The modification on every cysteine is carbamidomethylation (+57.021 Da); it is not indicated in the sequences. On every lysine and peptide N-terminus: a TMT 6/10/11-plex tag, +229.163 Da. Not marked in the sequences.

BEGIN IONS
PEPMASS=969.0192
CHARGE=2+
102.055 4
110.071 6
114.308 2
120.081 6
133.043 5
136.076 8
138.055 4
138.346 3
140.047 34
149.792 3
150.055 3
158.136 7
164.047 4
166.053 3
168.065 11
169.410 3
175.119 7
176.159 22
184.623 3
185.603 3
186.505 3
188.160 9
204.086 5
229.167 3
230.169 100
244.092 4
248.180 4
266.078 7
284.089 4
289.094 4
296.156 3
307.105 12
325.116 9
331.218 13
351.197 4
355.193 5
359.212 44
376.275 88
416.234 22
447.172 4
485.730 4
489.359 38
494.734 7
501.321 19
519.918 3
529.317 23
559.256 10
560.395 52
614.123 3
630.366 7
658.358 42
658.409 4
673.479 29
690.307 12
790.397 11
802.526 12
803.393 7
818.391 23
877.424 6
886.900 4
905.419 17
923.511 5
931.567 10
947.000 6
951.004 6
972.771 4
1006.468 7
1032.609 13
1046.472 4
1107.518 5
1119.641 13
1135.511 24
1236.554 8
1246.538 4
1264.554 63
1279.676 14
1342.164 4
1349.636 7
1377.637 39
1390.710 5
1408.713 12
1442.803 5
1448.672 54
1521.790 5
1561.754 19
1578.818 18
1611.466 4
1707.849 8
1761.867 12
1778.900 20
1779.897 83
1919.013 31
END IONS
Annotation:
  102.055 imm. E
  133.043 imm. C(cam)
  230.169 intact tag
  331.218 a1
  359.212 b1
  376.275 y1
  416.234 b2
  447.172 internal STEE
  489.359 y2
  501.321 a3
  529.317 b3
  560.395 y3
  630.366 a4
  658.358 b4
  673.479 y4
  790.397 a5
  802.526 y5
  818.391 b5
  877.424 a6
  905.419 b6
  931.567 y6
  1006.468 b7
  1032.609 y7
  1107.518 a8
  1119.641 y8
  1135.511 b8
  1236.554 a9
  1246.538 b9-18
  1264.554 b9
  1279.676 y9
  1349.636 a10
  1377.637 b10
  1390.710 y10-18
  1408.713 y10
  1448.672 b11
  1521.790 y11
  1561.754 b12
  1578.818 y12
Best hit: EGLECSTEEIAIK - 99%
Modified residues: only the fixed ones
Calculated mass: 1936.0229 Da
Error: +0.5 ppm
Intensity explained: 66%
Bonds covered: 12 of 12
Precursor neutral mass: 1936.024 Da
Residues the ladder does not order: none

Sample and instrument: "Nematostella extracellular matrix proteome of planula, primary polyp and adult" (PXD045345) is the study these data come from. Sampled organism(s): Nematostella vectensis. Conditions of this sample: material: decellularized mesoglea (extracellular matrix). The protease used was trypsin. Spectra were acquired on Q Exactive.